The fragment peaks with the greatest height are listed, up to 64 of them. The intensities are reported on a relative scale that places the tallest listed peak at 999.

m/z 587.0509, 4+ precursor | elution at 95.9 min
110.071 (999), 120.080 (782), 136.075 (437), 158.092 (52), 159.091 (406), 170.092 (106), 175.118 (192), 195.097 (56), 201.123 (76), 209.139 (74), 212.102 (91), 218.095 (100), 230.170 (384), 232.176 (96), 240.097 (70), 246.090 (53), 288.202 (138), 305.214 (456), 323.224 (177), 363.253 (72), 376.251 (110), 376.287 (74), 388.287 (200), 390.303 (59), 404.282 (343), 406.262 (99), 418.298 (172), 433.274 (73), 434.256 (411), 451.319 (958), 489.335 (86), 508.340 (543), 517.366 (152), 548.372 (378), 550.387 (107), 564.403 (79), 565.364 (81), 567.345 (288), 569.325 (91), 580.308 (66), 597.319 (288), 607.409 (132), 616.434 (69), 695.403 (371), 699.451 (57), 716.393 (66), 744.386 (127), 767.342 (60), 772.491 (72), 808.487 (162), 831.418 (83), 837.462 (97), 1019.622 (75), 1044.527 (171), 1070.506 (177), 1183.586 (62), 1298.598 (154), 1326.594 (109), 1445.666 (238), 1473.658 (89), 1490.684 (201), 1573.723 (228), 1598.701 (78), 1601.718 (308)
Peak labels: y1 +K[TMTpro] at 451.319 | y2 +G at 508.340 | y3 +V at 607.409 | b1 +[TMTpro]-E at 434.256 | b2 +Y at 597.319 | b3 +F at 744.386 | b4 +S at 831.418 | b8 at 1326.594 | b9 +F at 1473.658 | b10 +Q at 1601.718 | a1 at 406.262 | a2 at 569.325 | a3 at 716.393 | a8 at 1298.598 | a9 at 1445.666 | a10 at 1573.723 | H immonium at 110.071 | F immonium at 120.080 | Y immonium at 136.075 | W immonium at 159.091 | cleaved tag at 305.214
Candidates:
- [TMTpro]-EYFSWEGTFQHVGK[TMTpro] with a sodium ion in place of a proton (+21.982 Da) (unlocalised) (good, 90%)
From protein: Elongation factor 1-gamma (Eef1g, Q9D8N0)
Residues: 415-428
Organism: Mus musculus
Observed mass: 2344.174 Da

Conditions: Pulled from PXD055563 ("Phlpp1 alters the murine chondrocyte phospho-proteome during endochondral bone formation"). The sample derives from Mus musculus. Sample details: material: chondrocytes; extract: total protein (unenriched); fraction: 09. The proteins underwent trypsin digestion. The instrument used was Orbitrap Fusion Lumos.